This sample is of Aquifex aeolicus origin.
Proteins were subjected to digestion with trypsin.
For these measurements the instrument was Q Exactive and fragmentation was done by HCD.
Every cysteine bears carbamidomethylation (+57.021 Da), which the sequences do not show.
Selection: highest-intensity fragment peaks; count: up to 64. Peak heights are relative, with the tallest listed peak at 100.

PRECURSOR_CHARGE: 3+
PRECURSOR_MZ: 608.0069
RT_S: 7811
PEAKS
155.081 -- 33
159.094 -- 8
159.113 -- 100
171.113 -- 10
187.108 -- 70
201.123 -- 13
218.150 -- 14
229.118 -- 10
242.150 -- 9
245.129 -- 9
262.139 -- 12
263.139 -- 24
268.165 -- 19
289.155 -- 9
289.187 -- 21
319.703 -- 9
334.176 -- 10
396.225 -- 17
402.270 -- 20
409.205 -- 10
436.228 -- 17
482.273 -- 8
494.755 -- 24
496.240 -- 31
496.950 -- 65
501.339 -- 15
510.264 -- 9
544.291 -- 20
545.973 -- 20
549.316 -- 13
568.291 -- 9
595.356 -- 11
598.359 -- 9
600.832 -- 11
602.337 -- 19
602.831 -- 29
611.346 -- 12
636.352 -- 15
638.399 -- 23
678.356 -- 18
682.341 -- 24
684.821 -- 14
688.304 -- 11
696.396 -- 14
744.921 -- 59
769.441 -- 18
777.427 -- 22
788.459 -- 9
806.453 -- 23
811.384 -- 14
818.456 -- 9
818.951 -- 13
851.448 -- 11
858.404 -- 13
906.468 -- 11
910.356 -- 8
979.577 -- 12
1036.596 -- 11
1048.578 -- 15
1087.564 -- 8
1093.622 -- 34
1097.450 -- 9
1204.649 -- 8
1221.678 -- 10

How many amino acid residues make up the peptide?
18 residues long.

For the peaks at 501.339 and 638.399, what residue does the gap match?
The difference is 137.060, which corresponds to histidine (H), residue mass 137.059.

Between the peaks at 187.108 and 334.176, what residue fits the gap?
Gap of 147.068 observed, consistent with residue mass 147.068 for phenylalanine (F).

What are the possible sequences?
SVFPGIQGGPLMHVIAAK
Estimated probability: 0.99

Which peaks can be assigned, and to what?
155.081: PG internal, 159.113: a2, 171.113: GI internal, 187.108: b2, 201.123: y2-NH3, 218.150: y2, 242.150: IQ internal, 245.129: FP internal, 268.165: PGI internal, 289.187: y3, 319.703: y6^2+, 334.176: b3, 396.225: PGIQ internal, 402.270: y4, 496.950: y15^3+, 501.339: y5, 510.264: PGIQGG internal, 545.973: y16^3+, 602.337: p-NH3^3+, 602.831: y12-NH3^2+, 611.346: y12^2+, 638.399: y6, 696.396: y14^2+, 744.921: y15^2+, 769.441: y7, 818.456: y16^2+, 818.951: y16^2+ isotope, 979.577: y9, 1036.596: y10, 1093.622: y11, 1204.649: y12-NH3, 1221.678: y12
Probably mixed in: RPVEIPNLEVEIGFGR, charge 3, m/z 609.00; its peaks: 436.228: y4, 482.273: b4, 549.316: y5, 595.356: b5, 678.356: y6, 777.427: y7, 806.453: b7, 906.468: y8, 1048.578: b9